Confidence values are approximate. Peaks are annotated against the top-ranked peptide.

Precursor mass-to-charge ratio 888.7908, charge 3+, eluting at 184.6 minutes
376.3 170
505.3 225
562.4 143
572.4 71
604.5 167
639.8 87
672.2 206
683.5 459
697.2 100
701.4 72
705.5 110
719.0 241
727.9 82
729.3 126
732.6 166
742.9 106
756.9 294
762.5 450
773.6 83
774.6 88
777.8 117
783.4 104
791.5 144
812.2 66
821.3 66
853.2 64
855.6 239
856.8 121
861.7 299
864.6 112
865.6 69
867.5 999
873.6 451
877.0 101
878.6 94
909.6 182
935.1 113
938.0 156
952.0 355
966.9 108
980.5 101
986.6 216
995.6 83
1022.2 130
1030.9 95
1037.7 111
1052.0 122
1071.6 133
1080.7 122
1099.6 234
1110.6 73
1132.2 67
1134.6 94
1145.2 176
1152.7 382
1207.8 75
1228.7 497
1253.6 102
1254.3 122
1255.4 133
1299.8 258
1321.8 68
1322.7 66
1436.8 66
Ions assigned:
mz,ion
1228.7,b10
683.5,b11²⁺
873.6,b7
762.5,y5
1152.7,y8
952.0,b15²⁺
756.9,b12²⁺
1299.8,y9
719.0,y10²⁺
855.6,b7-H2O
1099.6,b9
505.3,y2
986.6,b8
909.6,y6
1145.2,b19²⁺
376.3,y1
604.5,y3
1071.6,a9 or b18-H2O²⁺
1022.2,b17-H2O²⁺
1080.7,b18²⁺
1037.7,y7
705.5,y4
783.4,y11²⁺
980.5,b16²⁺
1030.9,b17²⁺
1134.6,y8-H2O
878.6,b14²⁺
774.6,y11-H2O²⁺
701.4,b5
572.4,b4
1132.2,y18²⁺
1436.8,y10
Proposed sequence: [+229.1629]-GDVAEGDLIEHFS[+27.9949]QFGTVEK[+229.1629]
Est. probability: 0.90
Modifications: a TMT 6/10/11-plex tag on the N-terminus, formylation on S13 and a TMT 6/10/11-plex tag on K20; Calculated mass: 2663.3485 Da; Mass error: +0.8 ppm; Share of listed intensity explained: 59%; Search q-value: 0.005

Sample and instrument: The sample derives from Homo sapiens. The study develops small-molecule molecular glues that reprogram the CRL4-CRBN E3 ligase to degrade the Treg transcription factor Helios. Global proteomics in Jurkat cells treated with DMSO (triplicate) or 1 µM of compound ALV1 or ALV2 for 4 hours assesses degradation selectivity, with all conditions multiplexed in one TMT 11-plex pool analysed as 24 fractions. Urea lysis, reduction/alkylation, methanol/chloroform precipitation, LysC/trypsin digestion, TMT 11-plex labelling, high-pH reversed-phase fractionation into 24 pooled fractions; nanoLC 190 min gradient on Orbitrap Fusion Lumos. Sample conditions: run type: fraction series; strain: Jurkat; material: cells; health: T-cell acute lymphoblastic leukemia cell line; time: 4 hours; tmt channels: vehicle (DMSO) x3, ALV1 1 µM, ALV2 1 µM; fraction: 14. The proteins underwent trypsin digestion. Run on Orbitrap Fusion Lumos, fragmented with CID. Expect fragment mass errors of up to 0.5 m/z.